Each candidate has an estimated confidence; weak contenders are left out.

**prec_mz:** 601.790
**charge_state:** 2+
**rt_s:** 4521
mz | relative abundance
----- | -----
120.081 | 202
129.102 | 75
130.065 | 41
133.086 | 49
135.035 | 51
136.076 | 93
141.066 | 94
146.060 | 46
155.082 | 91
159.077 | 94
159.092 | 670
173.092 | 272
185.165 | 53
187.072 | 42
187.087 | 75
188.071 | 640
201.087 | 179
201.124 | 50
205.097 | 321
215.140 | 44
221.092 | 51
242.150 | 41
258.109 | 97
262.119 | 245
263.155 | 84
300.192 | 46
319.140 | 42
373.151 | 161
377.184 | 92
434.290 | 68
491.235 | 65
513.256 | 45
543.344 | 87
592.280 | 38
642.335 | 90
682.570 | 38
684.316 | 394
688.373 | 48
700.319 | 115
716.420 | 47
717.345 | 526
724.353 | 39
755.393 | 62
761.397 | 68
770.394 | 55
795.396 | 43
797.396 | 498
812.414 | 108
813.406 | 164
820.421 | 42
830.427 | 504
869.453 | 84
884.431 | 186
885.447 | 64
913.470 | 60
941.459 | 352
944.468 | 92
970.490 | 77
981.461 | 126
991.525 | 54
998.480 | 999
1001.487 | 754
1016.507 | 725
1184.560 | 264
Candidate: GEWIRQNGGW
Confidence in the match: 99%
Molecular formula: C54H75N17O15; Matched intensity: 53%; Bond coverage: 8 of 9; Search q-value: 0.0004; Source protein: Bcl-2-related protein A1 (BCL2A1, Q16548); Location: 131-140; Organism: Homo sapiens; Neutral mass: 1201.565 Da
Assigned peaks: 205.097: y1 | 262.119: y2 | 319.140: y3 | 717.345: y6 | 830.427: y7 | 1016.507: y8 | 187.072: b2 | 373.151: b3 | 642.335: b5 | 770.394: b6 | 884.431: b7 | 941.459: b8 | 998.480: b9 | 187.087: y1-H2O | 700.319: y6-NH3 | 813.406: y7-NH3 | 377.184: b6-NH3^2+ | 981.461: b9-NH3 | 491.235: b9-NH3^2+ | 159.077: a2 | 913.470: a8 | 970.490: a9 | 159.092: immonium W

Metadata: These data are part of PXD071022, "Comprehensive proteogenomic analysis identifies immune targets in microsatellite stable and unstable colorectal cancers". This one is from Homo sapiens. Recorded for this sample: material: primary tumor tissue (colon); clinical group: colorectal adenocarcinoma; extract: HLA class I peptides (W6/32 immunoprecipitation). There was no protease digestion in this experiment. Tandem mass spectra were obtained on Orbitrap Ascend.